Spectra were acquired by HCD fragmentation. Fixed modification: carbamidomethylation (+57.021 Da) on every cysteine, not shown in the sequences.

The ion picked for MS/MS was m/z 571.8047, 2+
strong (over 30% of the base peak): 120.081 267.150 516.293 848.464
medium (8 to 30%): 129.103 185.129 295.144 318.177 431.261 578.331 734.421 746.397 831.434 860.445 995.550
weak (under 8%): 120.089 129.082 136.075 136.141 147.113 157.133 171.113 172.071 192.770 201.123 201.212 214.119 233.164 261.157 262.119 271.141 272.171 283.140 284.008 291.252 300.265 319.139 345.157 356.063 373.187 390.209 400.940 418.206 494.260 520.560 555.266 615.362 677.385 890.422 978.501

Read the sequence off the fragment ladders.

The precursor's neutral mass is 1141.595 Da, given m/z 571.8047 and charge 2+.

For the y series, read from the C-terminus and start from water plus a proton (19.018):
y1 147.113: +128.095 = K
y2 261.157: +114.044 = N
y3 318.177: +57.020 = G
y4 431.261: +113.084 = L/I
y5 578.331: +147.070 = F
y? 734.421: +156.090 = a gap that may be R, or G + V (this step gives no order)
y? 848.464: +114.043 = N
MH+ - last y ion: 294.14 = tentatively F + F

These singly charged ions give only part of the sequence: <gap 294.14>N<gap 156.090>FLGNK. L = Leu or Ile.

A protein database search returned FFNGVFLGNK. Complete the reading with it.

FF weighs 294.137, for the gap of 294.14.
GV weighs 156.090, for the gap of 156.090.
The peptide's calculated mass is 1141.592 Da.

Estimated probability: 0.99
Ions assigned: 120.081 [F immonium], 129.103 [y(1)-H2O], 147.113 [y(1)], 171.113 [int LG], 172.071 [int NG], 261.157 [y(2)], 262.119 [int FN], 267.150 [a(2)], 271.141 [int NGV], 295.144 [b(2)], 318.177 [y(3)], 319.139 [int FNG], 418.206 [int FNGV], 431.261 [y(4)], 578.331 [y(5)], 734.421 [y(7)], 831.434 [y(8)-NH3], 848.464 [y(8)]